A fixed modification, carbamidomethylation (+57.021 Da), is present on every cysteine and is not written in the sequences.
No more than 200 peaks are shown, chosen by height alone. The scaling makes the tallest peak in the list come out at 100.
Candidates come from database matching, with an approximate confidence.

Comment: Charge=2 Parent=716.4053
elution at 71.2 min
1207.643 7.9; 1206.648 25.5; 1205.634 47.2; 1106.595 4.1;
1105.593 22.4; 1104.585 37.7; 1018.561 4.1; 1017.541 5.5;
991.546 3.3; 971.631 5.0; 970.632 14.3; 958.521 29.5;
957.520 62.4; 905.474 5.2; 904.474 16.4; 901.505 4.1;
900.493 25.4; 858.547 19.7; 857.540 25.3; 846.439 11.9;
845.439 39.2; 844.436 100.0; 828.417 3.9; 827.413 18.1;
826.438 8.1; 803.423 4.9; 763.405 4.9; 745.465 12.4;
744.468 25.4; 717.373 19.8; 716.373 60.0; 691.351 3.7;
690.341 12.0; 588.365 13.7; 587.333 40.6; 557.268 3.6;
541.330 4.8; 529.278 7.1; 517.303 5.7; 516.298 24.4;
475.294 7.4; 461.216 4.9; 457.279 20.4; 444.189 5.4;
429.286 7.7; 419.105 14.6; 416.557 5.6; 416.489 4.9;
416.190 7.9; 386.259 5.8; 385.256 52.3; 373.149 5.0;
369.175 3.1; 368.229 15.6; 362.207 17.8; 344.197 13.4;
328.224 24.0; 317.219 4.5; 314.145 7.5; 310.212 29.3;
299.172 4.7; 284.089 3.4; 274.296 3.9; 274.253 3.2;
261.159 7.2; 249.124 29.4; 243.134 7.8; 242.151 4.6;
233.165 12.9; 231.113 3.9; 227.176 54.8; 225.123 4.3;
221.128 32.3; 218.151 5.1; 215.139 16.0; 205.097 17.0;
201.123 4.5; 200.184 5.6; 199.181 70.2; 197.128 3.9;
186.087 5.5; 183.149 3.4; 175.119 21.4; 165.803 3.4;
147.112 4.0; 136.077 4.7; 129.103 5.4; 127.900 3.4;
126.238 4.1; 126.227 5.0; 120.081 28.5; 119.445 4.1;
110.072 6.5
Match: LLTFIQEAMPLR
How sure: high
Alternative assignments: -
Theoretical neutral mass: 1430.7956 Da | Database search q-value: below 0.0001
Fragment assignments: 175.119 = y1, 385.256 = y3, 516.298 = y4, 587.333 = y5, 844.436 = y7, 957.520 = y8, 1104.585 = y9, 1205.634 = y10, 227.176 = b2, 328.224 = b3, 475.294 = b4, 368.229 = y3-NH3, 827.413 = y7-NH3, 310.212 = b3-H2O, 457.279 = b4-H2O, 199.181 = a2, 197.128 = internal LT-H2O, 215.139 = internal LT, 221.128 = internal TF-CO, 231.113 = internal TF-H2O, 233.165 = internal FI-CO, 242.151 = internal IQ, 249.124 = internal TF, 261.159 = internal FI, 344.197 = internal LTF-H2O, 362.207 = internal LTF, 120.081 = F immonium, 200.184 = a2+i, 386.259 = y3+i, 517.303 = y4+i, 828.417 = y7-NH3+i, 845.439 = y7+i, 846.439 = y7+2i, 958.521 = y8+i, 1105.593 = y9+i, 1106.595 = y9+2i
Likely also present: FGANAILGVSLAVAK, charge 2, m/z 715.92; its peaks: 147.112 = y1, 205.097 = b2, 218.151 = y2, 317.219 = y3, 461.216 = b5, 744.468 = y8, 970.632 = y10

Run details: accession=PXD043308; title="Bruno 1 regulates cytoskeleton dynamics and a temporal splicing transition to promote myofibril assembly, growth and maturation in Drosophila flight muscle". Organism: Drosophila melanogaster. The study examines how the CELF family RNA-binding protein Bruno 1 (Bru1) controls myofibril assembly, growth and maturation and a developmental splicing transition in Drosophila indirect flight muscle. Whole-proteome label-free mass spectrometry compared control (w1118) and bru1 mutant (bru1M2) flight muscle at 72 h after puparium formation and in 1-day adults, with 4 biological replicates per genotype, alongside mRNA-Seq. Sample conditions: material: flight muscle. Protease used: trypsin. The instrument in this experiment was Q Exactive HF; ions were fragmented by HCD.